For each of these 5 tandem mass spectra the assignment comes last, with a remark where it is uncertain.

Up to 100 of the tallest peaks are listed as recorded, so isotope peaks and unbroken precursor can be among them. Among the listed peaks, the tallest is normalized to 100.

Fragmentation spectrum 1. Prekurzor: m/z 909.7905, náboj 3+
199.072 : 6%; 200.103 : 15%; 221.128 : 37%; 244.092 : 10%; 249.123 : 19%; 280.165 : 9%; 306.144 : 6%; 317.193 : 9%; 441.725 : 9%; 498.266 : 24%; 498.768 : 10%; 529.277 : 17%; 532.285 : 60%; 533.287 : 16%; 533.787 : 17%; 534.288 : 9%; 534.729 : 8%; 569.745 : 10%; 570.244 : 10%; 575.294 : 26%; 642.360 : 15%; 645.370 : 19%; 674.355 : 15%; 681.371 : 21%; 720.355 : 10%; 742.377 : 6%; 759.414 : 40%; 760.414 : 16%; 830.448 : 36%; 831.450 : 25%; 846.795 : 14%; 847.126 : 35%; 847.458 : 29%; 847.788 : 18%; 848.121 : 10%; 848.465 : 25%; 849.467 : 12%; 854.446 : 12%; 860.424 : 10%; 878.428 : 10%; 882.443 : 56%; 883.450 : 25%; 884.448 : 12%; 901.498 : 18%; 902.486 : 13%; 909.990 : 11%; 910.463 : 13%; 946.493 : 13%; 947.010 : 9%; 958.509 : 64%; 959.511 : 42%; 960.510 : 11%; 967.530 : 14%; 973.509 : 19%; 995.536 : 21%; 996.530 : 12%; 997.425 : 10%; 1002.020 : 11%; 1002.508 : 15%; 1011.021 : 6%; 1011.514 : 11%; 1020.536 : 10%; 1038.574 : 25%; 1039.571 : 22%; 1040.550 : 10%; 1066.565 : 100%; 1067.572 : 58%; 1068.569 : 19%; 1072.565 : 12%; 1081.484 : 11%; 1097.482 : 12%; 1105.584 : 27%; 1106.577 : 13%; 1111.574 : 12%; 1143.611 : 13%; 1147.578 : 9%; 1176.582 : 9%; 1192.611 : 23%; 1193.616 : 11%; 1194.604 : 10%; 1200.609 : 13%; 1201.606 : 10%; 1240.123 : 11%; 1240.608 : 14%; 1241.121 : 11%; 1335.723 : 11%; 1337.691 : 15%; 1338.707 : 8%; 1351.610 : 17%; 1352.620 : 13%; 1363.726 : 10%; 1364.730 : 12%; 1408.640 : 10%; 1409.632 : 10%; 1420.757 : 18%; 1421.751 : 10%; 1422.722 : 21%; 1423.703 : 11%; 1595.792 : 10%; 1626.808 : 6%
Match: TFADC[Carbamidomethyl]IQALLEQHQVLE[Carbamidomethyl]VGGNTAR
ID confidence: 90%
Modifications: carbamidomethylation on C5 and carbamidomethylation on E17; Theoretical neutral mass: 2726.3446 Da; Precursor neutral mass: 2726.350 Da; Residues whose order the peaks leave open: T1-F2, A3-Q7, A8-L9, L10-Q12, G19-R24
Labelled peaks:
221.128	a2
575.294	y6
249.123	b2
973.509	y9
1337.691	y12
674.355	y7
1200.609	y11
946.493	y17(2+)
902.486	y16-NH3(2+)
1072.565	y10
854.446	y15(2+)
1002.020	y18-NH3(2+)
1240.123	y22(2+)
860.424	y8
1201.606	y11 isotope

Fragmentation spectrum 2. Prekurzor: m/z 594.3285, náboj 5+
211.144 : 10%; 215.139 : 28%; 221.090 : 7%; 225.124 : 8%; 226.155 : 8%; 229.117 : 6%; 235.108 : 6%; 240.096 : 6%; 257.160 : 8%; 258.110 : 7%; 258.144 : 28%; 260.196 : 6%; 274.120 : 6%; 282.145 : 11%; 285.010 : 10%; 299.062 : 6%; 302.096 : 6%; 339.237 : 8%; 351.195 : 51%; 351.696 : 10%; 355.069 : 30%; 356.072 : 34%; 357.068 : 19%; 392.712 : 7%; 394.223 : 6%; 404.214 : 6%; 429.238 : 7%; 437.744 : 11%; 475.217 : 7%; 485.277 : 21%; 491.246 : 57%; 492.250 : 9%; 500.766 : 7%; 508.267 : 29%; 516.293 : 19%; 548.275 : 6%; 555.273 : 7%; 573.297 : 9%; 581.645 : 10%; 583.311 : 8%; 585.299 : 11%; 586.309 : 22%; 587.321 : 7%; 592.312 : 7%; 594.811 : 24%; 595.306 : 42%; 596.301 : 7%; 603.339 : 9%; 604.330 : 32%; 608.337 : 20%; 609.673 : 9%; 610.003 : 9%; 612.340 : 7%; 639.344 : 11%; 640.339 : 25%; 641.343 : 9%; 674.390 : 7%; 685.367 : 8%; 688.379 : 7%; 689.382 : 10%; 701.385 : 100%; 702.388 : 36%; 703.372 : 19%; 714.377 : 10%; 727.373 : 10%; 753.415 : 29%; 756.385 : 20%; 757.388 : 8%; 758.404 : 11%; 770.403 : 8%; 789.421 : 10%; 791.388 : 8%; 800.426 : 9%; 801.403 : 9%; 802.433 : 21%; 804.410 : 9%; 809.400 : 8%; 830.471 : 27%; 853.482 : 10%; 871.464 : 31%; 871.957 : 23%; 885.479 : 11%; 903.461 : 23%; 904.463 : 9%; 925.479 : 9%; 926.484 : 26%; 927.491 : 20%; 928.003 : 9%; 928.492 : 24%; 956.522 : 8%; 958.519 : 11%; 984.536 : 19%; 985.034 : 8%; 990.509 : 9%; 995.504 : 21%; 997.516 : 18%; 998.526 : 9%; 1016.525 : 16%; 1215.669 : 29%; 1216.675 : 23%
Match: no reliable match
Precursor neutral mass: 2966.606 Da

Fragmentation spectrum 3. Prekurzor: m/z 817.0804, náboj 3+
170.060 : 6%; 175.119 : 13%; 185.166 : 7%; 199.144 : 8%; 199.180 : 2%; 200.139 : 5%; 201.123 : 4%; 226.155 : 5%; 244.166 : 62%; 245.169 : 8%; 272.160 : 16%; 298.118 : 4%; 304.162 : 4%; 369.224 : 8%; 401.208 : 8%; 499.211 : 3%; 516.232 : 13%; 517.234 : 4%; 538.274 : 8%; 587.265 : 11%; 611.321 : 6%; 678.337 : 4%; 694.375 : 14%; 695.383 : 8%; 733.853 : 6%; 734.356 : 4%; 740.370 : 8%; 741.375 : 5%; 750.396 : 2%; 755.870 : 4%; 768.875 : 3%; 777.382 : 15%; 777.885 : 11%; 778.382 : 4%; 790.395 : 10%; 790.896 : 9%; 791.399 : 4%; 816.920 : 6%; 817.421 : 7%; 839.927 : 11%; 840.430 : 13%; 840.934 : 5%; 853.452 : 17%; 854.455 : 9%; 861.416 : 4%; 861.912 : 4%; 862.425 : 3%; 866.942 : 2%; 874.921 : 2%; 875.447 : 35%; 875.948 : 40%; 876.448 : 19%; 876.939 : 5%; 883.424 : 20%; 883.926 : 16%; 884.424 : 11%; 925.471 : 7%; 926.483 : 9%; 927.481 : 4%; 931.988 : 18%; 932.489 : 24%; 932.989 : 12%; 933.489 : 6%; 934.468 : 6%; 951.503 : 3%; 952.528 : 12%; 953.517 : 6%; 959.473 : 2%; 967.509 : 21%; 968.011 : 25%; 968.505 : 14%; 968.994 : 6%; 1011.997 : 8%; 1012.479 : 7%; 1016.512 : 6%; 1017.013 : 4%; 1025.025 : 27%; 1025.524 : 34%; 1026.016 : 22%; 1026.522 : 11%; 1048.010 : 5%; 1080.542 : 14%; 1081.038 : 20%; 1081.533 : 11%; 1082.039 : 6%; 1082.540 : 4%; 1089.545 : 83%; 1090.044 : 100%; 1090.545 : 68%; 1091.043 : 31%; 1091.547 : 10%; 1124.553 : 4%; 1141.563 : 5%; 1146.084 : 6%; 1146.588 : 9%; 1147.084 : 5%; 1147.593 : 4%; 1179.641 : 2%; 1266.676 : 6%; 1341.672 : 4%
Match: [Carbamidomethyl]-TIEDAIAVLSVAEEAADRHPER
ID confidence: 75%
Precursor neutral mass: 2448.219 Da
Labelled peaks:
1090.044	y20(2+) isotope
1089.545	y20(2+)
1090.545	y20(2+) 2nd isotope
244.166	a2
875.948	y16(2+) isotope
875.447	y16(2+)
1025.524	b19(2+) isotope
1091.043	y20(2+) 3rd isotope
1025.025	b19(2+)
968.011	y18(2+) isotope
932.489	y17(2+) isotope
1026.016	b19(2+) 2nd isotope
967.509	y18(2+)
1081.038	y20-H2O(2+) isotope
876.448	y16(2+) 2nd isotope
931.988	y17(2+)
272.160	b2
1080.542	y20-H2O(2+)
694.375	y5
968.505	y18(2+) 2nd isotope
840.430	y15(2+) isotope
516.232	b4
175.119	y1
932.989	y17(2+) 2nd isotope
587.265	b5
839.927	y15(2+)
1026.522	b19(2+) 3rd isotope
1081.533	y20-H2O(2+) 2nd isotope
790.395	y14(2+)
1146.588	y21(2+) isotope
790.896	y14(2+) isotope
401.208	b3
538.274	y4
245.169	a2 isotope
695.383	y5 isotope
1082.039	y20-H2O(2+) 3rd isotope
733.853	y13(2+)
933.489	y17(2+) 3rd isotope
1146.084	y21(2+)
1016.512	b19-NH3(2+)
1147.084	y21(2+) 2nd isotope
840.934	y15(2+) 2nd isotope
304.162	y2
791.399	y14(2+) 2nd isotope
1147.593	y21(2+) 3rd isotope
517.234	b4 isotope
201.123	internal LS
1017.013	b19-NH3(2+) isotope
734.356	y13(2+) isotope
866.942	y16-NH3(2+)

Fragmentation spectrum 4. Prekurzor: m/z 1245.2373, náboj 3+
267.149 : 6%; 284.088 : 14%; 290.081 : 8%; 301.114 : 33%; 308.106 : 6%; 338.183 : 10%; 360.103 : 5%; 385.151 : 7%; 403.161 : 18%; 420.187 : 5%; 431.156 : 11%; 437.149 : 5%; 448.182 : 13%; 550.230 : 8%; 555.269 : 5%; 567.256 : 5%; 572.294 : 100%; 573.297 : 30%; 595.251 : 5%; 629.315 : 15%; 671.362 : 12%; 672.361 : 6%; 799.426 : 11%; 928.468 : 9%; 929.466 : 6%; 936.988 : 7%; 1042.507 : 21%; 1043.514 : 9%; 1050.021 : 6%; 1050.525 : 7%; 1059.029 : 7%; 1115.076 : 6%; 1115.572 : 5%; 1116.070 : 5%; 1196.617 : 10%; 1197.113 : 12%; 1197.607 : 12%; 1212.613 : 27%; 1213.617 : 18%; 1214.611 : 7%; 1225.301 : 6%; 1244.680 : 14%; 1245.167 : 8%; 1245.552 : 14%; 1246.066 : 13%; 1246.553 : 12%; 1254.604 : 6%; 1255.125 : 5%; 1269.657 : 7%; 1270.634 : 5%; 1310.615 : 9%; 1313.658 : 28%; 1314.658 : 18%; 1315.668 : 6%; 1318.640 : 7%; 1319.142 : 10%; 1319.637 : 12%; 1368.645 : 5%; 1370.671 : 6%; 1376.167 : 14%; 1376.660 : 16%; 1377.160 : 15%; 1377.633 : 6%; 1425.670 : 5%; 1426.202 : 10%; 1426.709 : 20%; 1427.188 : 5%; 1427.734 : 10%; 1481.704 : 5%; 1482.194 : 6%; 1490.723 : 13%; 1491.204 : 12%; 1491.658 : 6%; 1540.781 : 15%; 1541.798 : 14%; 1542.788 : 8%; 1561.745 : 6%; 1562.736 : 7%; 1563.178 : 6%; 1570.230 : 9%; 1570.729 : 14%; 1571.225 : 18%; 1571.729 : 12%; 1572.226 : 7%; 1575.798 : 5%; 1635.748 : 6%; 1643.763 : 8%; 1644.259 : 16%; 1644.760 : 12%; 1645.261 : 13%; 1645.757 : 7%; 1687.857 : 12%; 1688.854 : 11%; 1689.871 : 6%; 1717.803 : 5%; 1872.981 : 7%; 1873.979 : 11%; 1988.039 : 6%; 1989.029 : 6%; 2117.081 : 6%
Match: GNEFFC[Carbamidomethyl]EVDEDYIQDK[Carbamidomethyl]FNLTGLNEQVPHYR
ID confidence: 75%
Precursor neutral mass: 3732.690 Da
Labelled peaks:
572.294	y4
301.114	b3
573.297	y4 isotope
1313.658	y11
1212.613	y10
1042.507	y8
1213.617	y10 isotope
1314.658	y11 isotope
1571.225	y25(2+) 2nd isotope
1376.660	y22(2+) isotope
1644.259	y26(2+) isotope
1540.781	y13
1377.160	y22(2+) 2nd isotope
1541.798	y13 isotope
284.088	b3-NH3
1376.167	y22(2+)
1570.729	y25(2+) isotope
1645.261	y26(2+) 3rd isotope
448.182	b4
1571.729	y25(2+) 3rd isotope
1197.113	y19(2+) isotope
671.362	y5
1319.637	y21(2+) 2nd isotope
1687.857	y14
1197.607	y19(2+) 2nd isotope
1644.760	y26(2+) 2nd isotope
431.156	b4-NH3
1688.854	y14 isotope
799.426	y6
1873.979	y15 isotope
1319.142	y21(2+) isotope
1196.617	y19(2+)
338.183	y2
928.468	y7
1043.514	y8 isotope
1570.230	y25(2+)
290.081	internal C[Carbamidomethyl]E
1643.763	y26(2+)
1214.611	y10 2nd isotope
1872.981	y15
1050.525	y17-NH3(2+) isotope
936.988	y15(2+)
1318.640	y21(2+)
1689.871	y14 2nd isotope
1315.668	y11 2nd isotope
1482.194	y24-NH3(2+) isotope
308.106	internal FC[Carbamidomethyl]
672.361	y5 isotope
1115.076	y18(2+)
1050.021	y17-NH3(2+)
929.466	y7 isotope
420.187	a4
595.251	b5
1481.704	y24-NH3(2+)
360.103	internal DED
1116.070	y18(2+) 2nd isotope
437.149	internal FC[Carbamidomethyl]E
1115.572	y18(2+) isotope
567.256	a5
555.269	y4-NH3
1425.670	y23(2+)

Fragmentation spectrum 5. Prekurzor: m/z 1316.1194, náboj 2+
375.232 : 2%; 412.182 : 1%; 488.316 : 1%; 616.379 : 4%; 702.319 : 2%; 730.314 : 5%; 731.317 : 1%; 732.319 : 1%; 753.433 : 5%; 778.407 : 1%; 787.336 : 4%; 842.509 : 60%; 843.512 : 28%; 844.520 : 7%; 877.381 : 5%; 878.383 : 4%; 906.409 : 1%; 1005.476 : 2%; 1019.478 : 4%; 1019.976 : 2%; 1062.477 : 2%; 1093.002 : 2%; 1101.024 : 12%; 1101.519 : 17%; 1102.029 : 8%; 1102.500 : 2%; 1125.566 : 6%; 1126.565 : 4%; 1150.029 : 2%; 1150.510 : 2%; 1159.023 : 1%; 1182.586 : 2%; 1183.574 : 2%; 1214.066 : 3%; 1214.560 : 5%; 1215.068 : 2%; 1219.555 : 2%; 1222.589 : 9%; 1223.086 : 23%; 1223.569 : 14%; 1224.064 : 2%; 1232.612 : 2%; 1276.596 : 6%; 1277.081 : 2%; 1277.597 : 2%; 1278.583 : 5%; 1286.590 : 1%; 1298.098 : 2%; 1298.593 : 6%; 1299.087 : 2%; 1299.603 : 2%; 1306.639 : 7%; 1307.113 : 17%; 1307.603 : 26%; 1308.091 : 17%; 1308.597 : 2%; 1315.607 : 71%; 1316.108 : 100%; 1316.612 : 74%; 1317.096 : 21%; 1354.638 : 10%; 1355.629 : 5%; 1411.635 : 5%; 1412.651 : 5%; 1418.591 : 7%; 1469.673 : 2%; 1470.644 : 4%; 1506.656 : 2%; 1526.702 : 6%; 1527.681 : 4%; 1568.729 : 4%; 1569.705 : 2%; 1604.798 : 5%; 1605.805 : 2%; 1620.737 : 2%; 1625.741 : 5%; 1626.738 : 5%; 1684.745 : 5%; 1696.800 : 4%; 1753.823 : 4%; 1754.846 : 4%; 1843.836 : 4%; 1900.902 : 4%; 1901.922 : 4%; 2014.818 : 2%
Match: ADKDYHFK[Carboxymethyl]VDNDENEHQLSLR
ID confidence: 40%
Precursor neutral mass: 2630.224 Da
Labelled peaks:
1316.108	precursor(2+)
1316.612	precursor(2+) isotope
1223.086	y19(2+)
1307.113	precursor-H2O(2+)
1223.569	y10-NH3
1354.638	y11
1222.589	y10-H2O
1125.566	y9
1214.560	y19-H2O(2+) isotope
730.314	b6
877.381	b7
753.433	y6
1568.729	y13
616.379	y5
1126.565	y9 isotope
878.383	b7 isotope
1214.066	y19-H2O(2+)
375.232	y3
1469.673	y12
1093.002	y17-NH3(2+)
1215.068	y19-H2O(2+) 2nd isotope
1506.656	b12
702.319	a6
1150.029	y18-H2O(2+)
1150.510	y18-NH3(2+)
731.317	b6 isotope
1159.023	y18(2+)
732.319	b6 2nd isotope
412.182	b4-H2O
488.316	y4

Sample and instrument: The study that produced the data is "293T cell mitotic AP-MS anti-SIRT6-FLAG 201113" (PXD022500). Source organism: Homo sapiens. Paclitaxel-arrested 293T cells lysed, anti-FLAG immunoprecipitation, SDS-PAGE, in-gel tryptic digestion; nano-LC C18 120 min gradient, Q Exactive HF-X DDA, ion trap CID MS/MS; Sequest HT/Proteome Discoverer and SAINT scoring. Digestion enzyme: trypsin. The data were collected using HCD fragmentation.